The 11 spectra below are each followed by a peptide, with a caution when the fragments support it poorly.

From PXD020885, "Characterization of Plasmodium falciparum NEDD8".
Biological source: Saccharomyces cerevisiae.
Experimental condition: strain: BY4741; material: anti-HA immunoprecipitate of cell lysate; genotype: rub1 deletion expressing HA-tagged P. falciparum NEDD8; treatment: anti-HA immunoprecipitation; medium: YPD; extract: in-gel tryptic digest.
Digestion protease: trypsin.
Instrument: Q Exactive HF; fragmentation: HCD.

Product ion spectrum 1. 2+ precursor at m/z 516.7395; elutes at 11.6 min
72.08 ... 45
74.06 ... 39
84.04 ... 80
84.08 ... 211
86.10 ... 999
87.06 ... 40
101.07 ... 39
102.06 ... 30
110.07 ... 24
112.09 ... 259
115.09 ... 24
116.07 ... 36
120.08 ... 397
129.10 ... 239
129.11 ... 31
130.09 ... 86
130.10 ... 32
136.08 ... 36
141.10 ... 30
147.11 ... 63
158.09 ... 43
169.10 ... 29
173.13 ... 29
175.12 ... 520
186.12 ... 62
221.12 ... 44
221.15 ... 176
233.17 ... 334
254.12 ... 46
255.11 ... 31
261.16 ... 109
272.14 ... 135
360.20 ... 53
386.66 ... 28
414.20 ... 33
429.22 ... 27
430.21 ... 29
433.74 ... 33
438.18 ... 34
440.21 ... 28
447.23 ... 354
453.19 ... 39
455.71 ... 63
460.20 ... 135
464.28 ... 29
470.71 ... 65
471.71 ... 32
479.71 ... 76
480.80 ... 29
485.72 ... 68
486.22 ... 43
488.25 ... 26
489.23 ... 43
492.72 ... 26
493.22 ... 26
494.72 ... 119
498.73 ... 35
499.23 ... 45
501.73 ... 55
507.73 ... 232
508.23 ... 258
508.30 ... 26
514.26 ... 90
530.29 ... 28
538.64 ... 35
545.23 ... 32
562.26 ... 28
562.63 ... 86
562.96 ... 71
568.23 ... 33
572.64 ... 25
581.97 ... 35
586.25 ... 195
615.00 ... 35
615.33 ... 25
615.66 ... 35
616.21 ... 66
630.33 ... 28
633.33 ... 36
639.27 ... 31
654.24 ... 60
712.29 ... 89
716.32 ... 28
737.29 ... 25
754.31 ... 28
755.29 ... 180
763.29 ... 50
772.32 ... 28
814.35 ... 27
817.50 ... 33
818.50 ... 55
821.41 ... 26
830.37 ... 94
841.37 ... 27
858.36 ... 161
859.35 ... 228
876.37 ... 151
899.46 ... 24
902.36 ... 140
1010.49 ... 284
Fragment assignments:
m/z 175.12: y1
m/z 360.20: y3
m/z 447.23: y4
m/z 772.32: y7
m/z 386.66: y7++
m/z 460.20: y8++
m/z 261.16: b2
m/z 586.25: b5
m/z 858.36: b8
m/z 158.09: y1-NH3
m/z 272.14: y2-NH3
m/z 429.22: y4-H2O
m/z 654.24: y6-NH3
m/z 754.31: y7-H2O
m/z 755.29: y7-NH3
m/z 902.36: y8-NH3
m/z 233.17: a2
m/z 830.37: a8
m/z 507.73: p-H2O++
m/z 508.23: p-NH3++
m/z 74.06: imm. T
m/z 86.10: imm. L/I
m/z 87.06: imm. N
m/z 112.09: imm. R-NH3
m/z 120.08: imm. F
m/z 129.11: imm. R
First choice: IFTSDSANR plus a sodium ion in place of a proton (+21.982 Da), site not determined (prob. 90%)

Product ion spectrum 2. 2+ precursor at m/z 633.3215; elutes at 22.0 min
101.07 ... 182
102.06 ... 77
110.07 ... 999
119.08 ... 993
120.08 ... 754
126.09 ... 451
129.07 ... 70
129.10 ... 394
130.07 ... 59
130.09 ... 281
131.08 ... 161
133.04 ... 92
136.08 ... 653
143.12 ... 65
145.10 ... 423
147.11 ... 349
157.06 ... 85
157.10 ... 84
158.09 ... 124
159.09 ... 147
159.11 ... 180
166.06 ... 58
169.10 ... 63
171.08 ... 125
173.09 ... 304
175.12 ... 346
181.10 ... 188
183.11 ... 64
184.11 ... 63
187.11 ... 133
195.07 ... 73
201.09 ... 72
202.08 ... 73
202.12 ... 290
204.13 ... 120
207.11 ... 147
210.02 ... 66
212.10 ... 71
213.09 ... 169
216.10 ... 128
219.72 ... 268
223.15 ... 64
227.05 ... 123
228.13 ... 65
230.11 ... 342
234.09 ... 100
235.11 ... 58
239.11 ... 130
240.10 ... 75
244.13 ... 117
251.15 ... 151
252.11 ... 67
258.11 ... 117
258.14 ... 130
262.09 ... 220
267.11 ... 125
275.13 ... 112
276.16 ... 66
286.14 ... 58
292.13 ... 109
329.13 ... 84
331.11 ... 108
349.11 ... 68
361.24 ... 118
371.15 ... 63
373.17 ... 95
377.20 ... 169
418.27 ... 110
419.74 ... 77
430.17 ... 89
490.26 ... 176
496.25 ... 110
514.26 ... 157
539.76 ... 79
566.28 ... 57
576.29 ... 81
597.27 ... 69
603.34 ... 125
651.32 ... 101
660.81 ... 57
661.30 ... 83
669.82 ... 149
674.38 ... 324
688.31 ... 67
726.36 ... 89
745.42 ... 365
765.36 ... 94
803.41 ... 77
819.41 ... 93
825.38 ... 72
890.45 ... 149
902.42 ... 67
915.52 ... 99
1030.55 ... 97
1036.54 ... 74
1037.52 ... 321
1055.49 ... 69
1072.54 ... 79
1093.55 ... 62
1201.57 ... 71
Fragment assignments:
m/z 147.11: y1
m/z 361.24: y3
m/z 1093.55: y9
m/z 173.09: b2
m/z 244.13: b3
m/z 373.17: b4
m/z 129.10: y1-H2O
m/z 130.09: y1-NH3
m/z 145.10: a2
m/z 102.06: imm. E
m/z 120.08: imm. F
First choice: TAAEND[Carbamidomethyl]FVTLK (prob. 35%); else TAAE[Carbamidomethyl]NDFVTLK (prob. 10%)
Too few site-determining ions to place the modification firmly.

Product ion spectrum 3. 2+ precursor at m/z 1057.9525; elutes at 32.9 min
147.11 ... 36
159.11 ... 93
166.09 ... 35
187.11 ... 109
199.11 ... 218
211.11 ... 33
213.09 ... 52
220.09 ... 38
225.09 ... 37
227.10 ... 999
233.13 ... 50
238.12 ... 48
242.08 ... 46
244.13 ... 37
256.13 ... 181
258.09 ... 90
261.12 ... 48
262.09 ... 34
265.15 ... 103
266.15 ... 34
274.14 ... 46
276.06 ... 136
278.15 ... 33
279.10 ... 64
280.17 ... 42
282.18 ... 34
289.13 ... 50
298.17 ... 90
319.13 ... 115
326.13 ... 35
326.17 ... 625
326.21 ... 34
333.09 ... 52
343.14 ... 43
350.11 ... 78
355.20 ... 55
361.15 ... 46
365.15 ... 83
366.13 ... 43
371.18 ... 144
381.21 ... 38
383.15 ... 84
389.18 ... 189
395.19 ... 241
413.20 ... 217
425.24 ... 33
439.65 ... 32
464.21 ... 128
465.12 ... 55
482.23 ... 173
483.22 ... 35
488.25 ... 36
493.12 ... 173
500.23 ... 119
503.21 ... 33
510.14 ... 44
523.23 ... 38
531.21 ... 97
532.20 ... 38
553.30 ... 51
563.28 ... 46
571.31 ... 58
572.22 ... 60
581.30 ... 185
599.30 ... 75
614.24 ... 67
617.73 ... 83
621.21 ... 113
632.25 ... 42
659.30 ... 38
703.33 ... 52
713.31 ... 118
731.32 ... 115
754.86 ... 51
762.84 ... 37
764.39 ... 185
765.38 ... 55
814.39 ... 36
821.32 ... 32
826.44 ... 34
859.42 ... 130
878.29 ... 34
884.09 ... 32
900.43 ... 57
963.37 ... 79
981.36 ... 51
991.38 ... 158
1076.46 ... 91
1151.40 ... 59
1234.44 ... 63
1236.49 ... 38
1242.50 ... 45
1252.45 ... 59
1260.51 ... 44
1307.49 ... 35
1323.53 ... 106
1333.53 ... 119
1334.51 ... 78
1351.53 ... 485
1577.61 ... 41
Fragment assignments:
m/z 166.09: y1
m/z 265.15: y2
m/z 764.39: y7
m/z 276.06: b2
m/z 333.09: b3
m/z 493.12: b4
m/z 621.21: b5
m/z 878.29: b7
m/z 991.38: b8
m/z 1151.40: b9
m/z 1252.45: b10
m/z 1351.53: b11
m/z 1577.61: b13
m/z 1234.44: b10-H2O
m/z 617.73: b10-H2O++
m/z 1333.53: b11-H2O
m/z 1334.51: b11-NH3
m/z 465.12: a4
m/z 1323.53: a11
m/z 256.13: internal VSS-H2O
m/z 274.14: internal VSS
m/z 280.17: internal TVP-H2O
m/z 298.17: internal TVP
m/z 326.17: internal VPE
m/z 343.14: internal C[Carbamidomethyl]TV-H2O
m/z 361.15: internal C[Carbamidomethyl]TV
m/z 371.18: internal PC[Carbamidomethyl]I
m/z 413.20: internal PEVS
m/z 425.24: internal VPEV
m/z 500.23: internal PEVSS
m/z 531.21: internal PC[Carbamidomethyl]IC[Carbamidomethyl]
m/z 599.30: internal PEVSSV
m/z 632.25: internal PC[Carbamidomethyl]IC[Carbamidomethyl]T
m/z 731.32: internal PC[Carbamidomethyl]IC[Carbamidomethyl]TV
First choice: DC[Carbamidomethyl]GC[Carbamidomethyl]KPC[Carbamidomethyl]IC[Carbamidomethyl]TVPEVSSVF (prob. 99%)
Formula: C87H139N23O30S4 | Mass error: -1.7 ppm | Matched intensity: 44%

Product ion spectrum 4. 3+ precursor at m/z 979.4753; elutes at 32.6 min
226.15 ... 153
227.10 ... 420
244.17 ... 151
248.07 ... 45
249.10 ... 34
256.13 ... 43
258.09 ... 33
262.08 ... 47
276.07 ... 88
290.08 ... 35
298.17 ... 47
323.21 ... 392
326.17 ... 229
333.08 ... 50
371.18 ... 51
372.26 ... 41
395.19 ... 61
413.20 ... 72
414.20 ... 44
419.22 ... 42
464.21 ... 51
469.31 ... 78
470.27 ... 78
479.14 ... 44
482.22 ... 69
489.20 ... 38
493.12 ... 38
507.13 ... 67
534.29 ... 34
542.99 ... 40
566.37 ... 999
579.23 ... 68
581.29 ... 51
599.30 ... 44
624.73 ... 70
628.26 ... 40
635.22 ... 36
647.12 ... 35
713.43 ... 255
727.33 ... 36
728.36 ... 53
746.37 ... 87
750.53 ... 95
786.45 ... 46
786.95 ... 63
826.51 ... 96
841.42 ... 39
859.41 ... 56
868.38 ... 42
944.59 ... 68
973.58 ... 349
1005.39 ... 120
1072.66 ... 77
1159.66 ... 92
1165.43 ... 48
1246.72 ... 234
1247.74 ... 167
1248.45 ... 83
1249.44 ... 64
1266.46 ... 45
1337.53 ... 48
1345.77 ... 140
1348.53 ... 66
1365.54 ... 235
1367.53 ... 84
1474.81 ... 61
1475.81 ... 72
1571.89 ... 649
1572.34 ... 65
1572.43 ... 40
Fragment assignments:
m/z 244.17: y2
m/z 372.26: y3
m/z 469.31: y4
m/z 566.37: y5
m/z 713.43: y6
m/z 826.51: y7
m/z 973.58: y8
m/z 1072.66: y9
m/z 1159.66: y10
m/z 1246.72: y11
m/z 1345.77: y12
m/z 1474.81: y13
m/z 1571.89: y14
m/z 786.45: y14++
m/z 276.07: b2
m/z 333.08: b3
m/z 507.13: b4
m/z 635.22: b5
m/z 1005.39: b8
m/z 1165.43: b9
m/z 1266.46: b10
m/z 1365.54: b11
m/z 226.15: y2-H2O
m/z 1248.45: b10-H2O
m/z 1249.44: b10-NH3
m/z 624.73: b10-H2O++
m/z 1348.53: b11-NH3
m/z 248.07: a2
m/z 479.14: a4
m/z 227.10: internal PE
m/z 262.08: internal C[Carbamidomethyl]T
m/z 298.17: internal TVP
m/z 323.21: internal PPK
m/z 326.17: internal VPE
m/z 413.20: internal PEVS
m/z 470.27: internal FPPK
m/z 599.30: internal PEVSSV
m/z 786.95: y14++ M+1
m/z 1475.81: y13 M+1
First choice: DC[Carbamidomethyl]GC[Propionamide]KPC[Carbamidomethyl]IC[Carbamidomethyl]TVPEVSSVFIFPPKPK (prob. 90%)
Formula: C130H206N32O37S4 | Mass error: -2.2 ppm | Matched intensity: 78%

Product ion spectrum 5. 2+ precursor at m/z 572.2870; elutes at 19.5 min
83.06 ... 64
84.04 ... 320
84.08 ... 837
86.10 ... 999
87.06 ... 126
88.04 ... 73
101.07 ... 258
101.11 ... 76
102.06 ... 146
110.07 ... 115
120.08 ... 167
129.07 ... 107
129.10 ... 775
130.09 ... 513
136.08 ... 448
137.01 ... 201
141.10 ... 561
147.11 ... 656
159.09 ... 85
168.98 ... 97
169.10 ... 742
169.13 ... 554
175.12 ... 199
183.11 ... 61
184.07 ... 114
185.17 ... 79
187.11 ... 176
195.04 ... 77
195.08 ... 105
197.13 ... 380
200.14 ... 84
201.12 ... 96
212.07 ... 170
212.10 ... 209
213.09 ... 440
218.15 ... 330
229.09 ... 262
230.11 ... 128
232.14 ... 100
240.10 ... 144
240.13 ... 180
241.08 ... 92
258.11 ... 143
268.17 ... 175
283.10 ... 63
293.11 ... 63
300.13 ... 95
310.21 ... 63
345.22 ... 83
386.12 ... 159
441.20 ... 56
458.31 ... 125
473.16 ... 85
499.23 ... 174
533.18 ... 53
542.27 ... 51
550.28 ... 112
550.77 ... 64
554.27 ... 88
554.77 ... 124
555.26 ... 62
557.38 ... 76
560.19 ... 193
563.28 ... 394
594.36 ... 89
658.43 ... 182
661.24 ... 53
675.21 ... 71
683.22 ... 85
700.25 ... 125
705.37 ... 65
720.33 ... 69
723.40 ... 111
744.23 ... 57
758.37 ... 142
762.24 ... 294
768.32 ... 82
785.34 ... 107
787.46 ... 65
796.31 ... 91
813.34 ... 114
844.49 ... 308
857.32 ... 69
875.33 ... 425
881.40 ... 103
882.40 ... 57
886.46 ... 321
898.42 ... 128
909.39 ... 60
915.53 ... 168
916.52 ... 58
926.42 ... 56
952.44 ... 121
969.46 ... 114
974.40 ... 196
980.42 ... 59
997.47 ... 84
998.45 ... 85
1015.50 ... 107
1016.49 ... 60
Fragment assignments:
m/z 147.11: y1
m/z 218.15: y2
m/z 723.40: y6
m/z 886.46: y7
m/z 1015.50: y8
m/z 258.11: b2
m/z 700.25: b5
m/z 813.34: b6
m/z 926.42: b7
m/z 129.10: y1-H2O
m/z 130.09: y1-NH3
m/z 200.14: y2-H2O
m/z 201.12: y2-NH3
m/z 240.10: b2-H2O
m/z 241.08: b2-NH3
m/z 683.22: b5-NH3
m/z 796.31: b6-NH3
m/z 909.39: b7-NH3
m/z 980.42: b8-NH3
m/z 101.07: a1
m/z 230.11: a2
m/z 785.34: a6
m/z 898.42: a7
m/z 563.28: p-H2O++
m/z 84.04: imm. E-H2O
m/z 84.08: imm. K-NH3
m/z 86.10: imm. L/I
m/z 101.11: imm. K
m/z 102.06: imm. E
m/z 136.08: imm. Y
First choice: QEYEQLIAK and a sodium ion in place of a proton (+21.982 Da), position not fixed by the fragments (prob. 90%)

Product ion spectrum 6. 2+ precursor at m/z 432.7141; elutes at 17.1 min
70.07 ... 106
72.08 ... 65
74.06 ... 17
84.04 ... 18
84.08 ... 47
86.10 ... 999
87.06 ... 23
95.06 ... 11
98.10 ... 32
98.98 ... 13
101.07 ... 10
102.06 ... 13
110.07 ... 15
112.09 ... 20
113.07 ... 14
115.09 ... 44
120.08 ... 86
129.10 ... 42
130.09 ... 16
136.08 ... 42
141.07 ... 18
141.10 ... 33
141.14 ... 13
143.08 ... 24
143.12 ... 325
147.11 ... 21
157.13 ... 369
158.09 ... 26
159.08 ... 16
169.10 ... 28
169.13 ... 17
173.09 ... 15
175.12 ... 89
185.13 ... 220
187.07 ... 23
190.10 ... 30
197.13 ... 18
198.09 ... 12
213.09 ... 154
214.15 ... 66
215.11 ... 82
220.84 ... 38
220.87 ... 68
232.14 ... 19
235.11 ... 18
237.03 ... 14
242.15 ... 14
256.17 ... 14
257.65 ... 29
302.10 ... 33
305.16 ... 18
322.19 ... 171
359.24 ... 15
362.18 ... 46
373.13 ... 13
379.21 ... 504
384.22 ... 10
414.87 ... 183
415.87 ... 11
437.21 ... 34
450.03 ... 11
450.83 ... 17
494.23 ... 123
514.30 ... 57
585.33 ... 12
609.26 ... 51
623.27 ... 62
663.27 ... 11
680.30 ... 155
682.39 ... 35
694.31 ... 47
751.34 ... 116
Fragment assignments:
m/z 175.12: y1
m/z 322.19: y2
m/z 494.23: y3
m/z 609.26: y4
m/z 680.30: y5
m/z 751.34: y6
m/z 185.13: b2
m/z 256.17: b3
m/z 158.09: y1-NH3
m/z 305.16: y2-NH3
m/z 663.27: y5-NH3
m/z 157.13: a2
m/z 115.09: internal AA-CO
m/z 143.08: internal AA
m/z 159.08: internal AD-CO
m/z 187.07: internal AD
m/z 86.10: imm. L/I
m/z 112.09: imm. R-NH3
m/z 120.08: imm. F
First choice: LAADD[Carbamidomethyl]FR (prob. 60%); else LAAD[Carbamidomethyl]DFR (prob. 10%)
Too few site-determining ions to place the modification firmly.

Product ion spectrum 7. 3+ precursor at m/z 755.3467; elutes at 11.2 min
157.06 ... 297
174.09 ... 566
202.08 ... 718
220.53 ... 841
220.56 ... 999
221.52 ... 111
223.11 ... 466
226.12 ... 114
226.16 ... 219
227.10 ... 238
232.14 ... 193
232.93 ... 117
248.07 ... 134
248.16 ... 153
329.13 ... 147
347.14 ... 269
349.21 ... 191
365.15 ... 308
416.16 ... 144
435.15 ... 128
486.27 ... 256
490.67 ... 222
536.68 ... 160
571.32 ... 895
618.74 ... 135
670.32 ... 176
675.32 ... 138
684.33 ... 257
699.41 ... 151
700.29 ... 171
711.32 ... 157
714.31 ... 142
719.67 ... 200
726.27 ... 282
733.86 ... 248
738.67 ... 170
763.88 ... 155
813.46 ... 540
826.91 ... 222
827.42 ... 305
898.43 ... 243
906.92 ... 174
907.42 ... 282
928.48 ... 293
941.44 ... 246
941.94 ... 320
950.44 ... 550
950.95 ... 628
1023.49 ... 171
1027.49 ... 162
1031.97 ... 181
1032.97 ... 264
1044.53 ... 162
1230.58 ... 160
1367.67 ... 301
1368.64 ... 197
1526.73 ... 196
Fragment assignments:
m/z 248.16: y2
m/z 349.21: y3
m/z 486.27: y4
m/z 1044.53: y9
m/z 1230.58: y10
m/z 1367.67: y11
m/z 684.33: y11++
m/z 733.86: y12++
m/z 826.91: y14++
m/z 906.92: y15++
m/z 950.44: y16++
m/z 1031.97: y17++
m/z 202.08: b2
m/z 365.15: b3
m/z 1027.49: y9-NH3
m/z 675.32: y11-H2O++
m/z 898.43: y15-NH3++
m/z 941.44: y16-H2O++
m/z 941.94: y16-NH3++
m/z 347.14: b3-H2O
m/z 435.15: b4-NH3
m/z 174.09: a2
m/z 907.42: y15++ M+1
First choice: NSYSC[Carbamidomethyl]SVVHE[Carbamidomethyl]GLHNHHTTK (prob. 55%); else NSYSC[Carbamidomethyl]SVVHEGLH[Carbamidomethyl]NHHTTK (prob. 5%); else NSYSC[Carbamidomethyl]SVVHEGLHNH[Carbamidomethyl]HTTK (prob. 5%)
Too few site-determining ions to place the modification firmly.

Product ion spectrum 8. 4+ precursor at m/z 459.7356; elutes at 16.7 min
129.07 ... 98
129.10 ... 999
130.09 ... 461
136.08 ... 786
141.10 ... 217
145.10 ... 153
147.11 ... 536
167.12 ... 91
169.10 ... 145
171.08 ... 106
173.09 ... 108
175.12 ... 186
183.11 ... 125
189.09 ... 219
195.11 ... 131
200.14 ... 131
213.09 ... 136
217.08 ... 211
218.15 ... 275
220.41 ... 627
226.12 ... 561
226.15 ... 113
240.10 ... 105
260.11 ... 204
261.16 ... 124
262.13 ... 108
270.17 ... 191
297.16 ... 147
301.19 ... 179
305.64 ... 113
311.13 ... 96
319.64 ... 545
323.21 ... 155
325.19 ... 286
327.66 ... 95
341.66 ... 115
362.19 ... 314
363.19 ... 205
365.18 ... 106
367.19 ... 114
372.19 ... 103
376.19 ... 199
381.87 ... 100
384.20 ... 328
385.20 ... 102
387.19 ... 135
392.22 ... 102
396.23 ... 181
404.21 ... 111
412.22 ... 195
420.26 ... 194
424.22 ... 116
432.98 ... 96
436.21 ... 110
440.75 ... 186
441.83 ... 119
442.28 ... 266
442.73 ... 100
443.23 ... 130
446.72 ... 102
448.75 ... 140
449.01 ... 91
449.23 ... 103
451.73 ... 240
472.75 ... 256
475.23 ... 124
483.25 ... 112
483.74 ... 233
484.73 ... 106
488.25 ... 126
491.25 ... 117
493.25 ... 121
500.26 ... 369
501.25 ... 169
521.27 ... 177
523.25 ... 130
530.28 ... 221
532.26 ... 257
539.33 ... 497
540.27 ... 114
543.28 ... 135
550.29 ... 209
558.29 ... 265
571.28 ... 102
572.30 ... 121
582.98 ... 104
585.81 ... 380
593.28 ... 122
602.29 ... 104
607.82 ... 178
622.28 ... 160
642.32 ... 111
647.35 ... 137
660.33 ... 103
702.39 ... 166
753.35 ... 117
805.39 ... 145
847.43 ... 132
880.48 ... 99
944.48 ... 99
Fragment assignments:
m/z 147.11: y1
m/z 218.15: y2
m/z 483.74: y8++
m/z 532.26: y9++
m/z 169.10: b2
m/z 297.16: b3
m/z 396.23: b4
m/z 660.33: b6
m/z 129.10: y1-H2O
m/z 130.09: y1-NH3
m/z 200.14: y2-H2O
m/z 523.25: y9-H2O++
m/z 642.32: b6-H2O
m/z 141.10: a2
m/z 136.08: imm. Y
First choice: APQVYTIPPPKEQMAK and a potassium ion in place of a proton (+37.956 Da), position not fixed by the fragments (prob. 90%)

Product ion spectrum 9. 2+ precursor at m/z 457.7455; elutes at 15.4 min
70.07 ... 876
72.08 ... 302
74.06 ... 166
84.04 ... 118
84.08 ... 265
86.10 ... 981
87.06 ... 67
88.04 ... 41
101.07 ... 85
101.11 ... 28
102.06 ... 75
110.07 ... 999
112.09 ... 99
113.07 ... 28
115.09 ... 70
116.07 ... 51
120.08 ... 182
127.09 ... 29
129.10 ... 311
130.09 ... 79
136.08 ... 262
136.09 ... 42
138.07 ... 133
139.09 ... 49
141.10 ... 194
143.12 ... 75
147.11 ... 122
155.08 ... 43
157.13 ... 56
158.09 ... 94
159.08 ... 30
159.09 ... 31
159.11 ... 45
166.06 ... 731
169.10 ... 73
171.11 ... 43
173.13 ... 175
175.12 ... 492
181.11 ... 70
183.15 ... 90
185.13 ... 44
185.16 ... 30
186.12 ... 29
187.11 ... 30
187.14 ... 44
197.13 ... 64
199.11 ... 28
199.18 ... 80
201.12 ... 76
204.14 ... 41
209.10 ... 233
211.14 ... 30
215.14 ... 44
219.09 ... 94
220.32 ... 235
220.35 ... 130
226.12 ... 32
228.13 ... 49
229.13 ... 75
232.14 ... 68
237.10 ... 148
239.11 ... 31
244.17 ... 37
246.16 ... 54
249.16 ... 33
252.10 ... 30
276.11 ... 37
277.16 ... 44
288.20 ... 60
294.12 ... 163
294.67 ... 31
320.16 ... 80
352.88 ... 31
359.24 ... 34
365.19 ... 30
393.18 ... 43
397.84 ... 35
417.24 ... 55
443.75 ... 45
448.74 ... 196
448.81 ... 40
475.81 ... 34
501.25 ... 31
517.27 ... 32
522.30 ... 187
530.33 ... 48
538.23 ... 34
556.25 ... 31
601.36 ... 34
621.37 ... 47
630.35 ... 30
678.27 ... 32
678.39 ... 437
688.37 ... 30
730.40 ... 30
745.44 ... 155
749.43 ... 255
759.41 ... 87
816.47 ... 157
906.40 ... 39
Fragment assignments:
m/z 175.12: y1
m/z 246.16: y2
m/z 359.24: y3
m/z 522.30: y4
m/z 621.37: y5
m/z 678.39: y6
m/z 749.43: y7
m/z 166.06: b1
m/z 237.10: b2
m/z 294.12: b3
m/z 556.25: b5
m/z 158.09: y1-NH3
m/z 229.13: y2-NH3
m/z 219.09: b2-H2O
m/z 276.11: b3-H2O
m/z 138.07: a1
m/z 209.10: a2
m/z 448.74: p-H2O++
m/z 157.13: internal IA-CO
m/z 185.13: internal IA
m/z 228.13: internal AGV
m/z 249.16: internal YI-CO
m/z 277.16: internal YI
m/z 320.16: internal GVY
m/z 72.08: imm. V
m/z 86.10: imm. L/I
m/z 110.07: imm. H
m/z 112.09: imm. R-NH3
m/z 136.08: imm. Y
First choice: [Formyl]-HAGVYIAR (prob. 90%)
Formula: C41H63N13O11 | Mass error: -0.6 ppm | Matched intensity: 53%

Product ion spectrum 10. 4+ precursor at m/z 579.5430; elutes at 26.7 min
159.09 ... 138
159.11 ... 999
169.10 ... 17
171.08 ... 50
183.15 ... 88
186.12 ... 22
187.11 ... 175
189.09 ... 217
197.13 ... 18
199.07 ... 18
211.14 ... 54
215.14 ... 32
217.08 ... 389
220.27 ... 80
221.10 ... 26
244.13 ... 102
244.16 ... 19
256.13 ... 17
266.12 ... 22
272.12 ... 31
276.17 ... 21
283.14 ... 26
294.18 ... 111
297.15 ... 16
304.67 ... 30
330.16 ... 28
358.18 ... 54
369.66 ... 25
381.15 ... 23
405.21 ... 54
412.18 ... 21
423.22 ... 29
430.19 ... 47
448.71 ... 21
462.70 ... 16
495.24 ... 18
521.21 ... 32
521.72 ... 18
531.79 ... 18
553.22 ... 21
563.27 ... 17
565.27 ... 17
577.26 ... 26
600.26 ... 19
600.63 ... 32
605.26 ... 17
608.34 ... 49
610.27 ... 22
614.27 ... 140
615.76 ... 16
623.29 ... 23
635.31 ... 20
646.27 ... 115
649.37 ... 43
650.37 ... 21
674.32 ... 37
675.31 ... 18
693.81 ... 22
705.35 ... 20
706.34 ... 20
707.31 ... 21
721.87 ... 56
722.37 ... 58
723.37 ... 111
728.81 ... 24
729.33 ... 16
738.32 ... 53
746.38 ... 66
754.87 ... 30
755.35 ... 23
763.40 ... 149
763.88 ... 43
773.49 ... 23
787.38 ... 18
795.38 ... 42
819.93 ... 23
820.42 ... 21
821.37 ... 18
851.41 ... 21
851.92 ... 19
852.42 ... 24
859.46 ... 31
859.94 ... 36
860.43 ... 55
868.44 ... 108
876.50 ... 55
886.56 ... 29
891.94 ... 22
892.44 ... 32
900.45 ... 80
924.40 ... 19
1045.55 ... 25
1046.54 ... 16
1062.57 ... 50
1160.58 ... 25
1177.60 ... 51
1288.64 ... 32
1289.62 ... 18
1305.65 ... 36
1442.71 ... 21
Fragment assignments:
m/z 294.18: y2
m/z 423.22: y3
m/z 608.34: y5
m/z 304.67: y5++
m/z 795.38: y12++
m/z 851.92: y13++
m/z 900.45: y14++
m/z 600.63: y14+++
m/z 187.11: b2
m/z 276.17: y2-H2O
m/z 405.21: y3-H2O
m/z 705.35: y6-NH3
m/z 891.94: y14-NH3++
m/z 169.10: b2-H2O
m/z 256.13: b3-H2O
m/z 159.11: a2
m/z 330.16: internal SEL
m/z 159.09: imm. W
m/z 852.42: y13++ M+1
First choice: SVSELPIMHQD[Carbamidomethyl]WLNGKEFK (prob. 20%); else SVSELPIMH[Carbamidomethyl]QDWLNGKEFK (prob. 10%); else SVSELPIM[Carbamidomethyl]HQDWLNGKEFK (prob. 5%)
Too few site-determining ions to place the modification firmly.

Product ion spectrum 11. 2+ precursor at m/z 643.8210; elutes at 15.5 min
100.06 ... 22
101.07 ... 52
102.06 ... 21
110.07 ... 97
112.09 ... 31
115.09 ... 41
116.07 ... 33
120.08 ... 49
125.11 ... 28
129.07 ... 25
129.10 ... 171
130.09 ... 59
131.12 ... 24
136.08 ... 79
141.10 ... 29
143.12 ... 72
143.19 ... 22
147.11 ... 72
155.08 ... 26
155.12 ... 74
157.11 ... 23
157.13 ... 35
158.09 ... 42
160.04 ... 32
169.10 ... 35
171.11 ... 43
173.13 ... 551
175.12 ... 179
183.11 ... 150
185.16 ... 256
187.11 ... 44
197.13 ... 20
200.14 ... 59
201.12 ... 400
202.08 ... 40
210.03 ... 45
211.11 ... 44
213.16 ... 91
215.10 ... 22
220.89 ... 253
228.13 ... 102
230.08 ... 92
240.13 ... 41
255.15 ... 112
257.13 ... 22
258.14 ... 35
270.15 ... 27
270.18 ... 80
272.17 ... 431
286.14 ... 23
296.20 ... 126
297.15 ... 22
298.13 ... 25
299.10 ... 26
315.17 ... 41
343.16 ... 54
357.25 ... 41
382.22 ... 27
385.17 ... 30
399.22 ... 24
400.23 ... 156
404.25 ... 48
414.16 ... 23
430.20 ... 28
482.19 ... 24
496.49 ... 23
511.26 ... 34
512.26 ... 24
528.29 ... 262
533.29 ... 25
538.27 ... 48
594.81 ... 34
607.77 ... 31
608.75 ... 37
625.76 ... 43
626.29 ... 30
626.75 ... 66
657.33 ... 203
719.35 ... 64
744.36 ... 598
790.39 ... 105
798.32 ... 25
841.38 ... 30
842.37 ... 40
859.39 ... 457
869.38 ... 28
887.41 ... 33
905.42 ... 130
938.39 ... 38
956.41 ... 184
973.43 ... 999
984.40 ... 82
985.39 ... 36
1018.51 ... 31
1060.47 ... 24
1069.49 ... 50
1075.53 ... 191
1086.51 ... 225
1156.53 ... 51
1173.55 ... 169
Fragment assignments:
m/z 175.12: y1
m/z 272.17: y2
m/z 400.23: y3
m/z 528.29: y4
m/z 657.33: y5
m/z 744.36: y6
m/z 859.39: y7
m/z 430.20: y7++
m/z 973.43: y8
m/z 1086.51: y9
m/z 1173.55: y10
m/z 201.12: b2
m/z 887.41: b8
m/z 157.11: y1-H2O
m/z 158.09: y1-NH3
m/z 255.15: y2-NH3
m/z 382.22: y3-H2O
m/z 511.26: y4-NH3
m/z 841.38: y7-H2O
m/z 842.37: y7-NH3
m/z 956.41: y8-NH3
m/z 1069.49: y9-NH3
m/z 1156.53: y10-NH3
m/z 183.11: b2-H2O
m/z 296.20: b3-H2O
m/z 173.13: a2
m/z 200.14: internal IN-CO
m/z 202.08: internal ND-CO
m/z 228.13: internal IN
m/z 230.08: internal ND
m/z 257.13: internal QQ
m/z 315.17: internal SIN
m/z 343.16: internal IND
m/z 101.07: imm. Q
m/z 102.06: imm. E
m/z 112.09: imm. R-NH3
First choice: LSINDSEQQPR (prob. 99%)
Formula: C52H87N17O21 | Mass error: +0.9 ppm | Matched intensity: 64%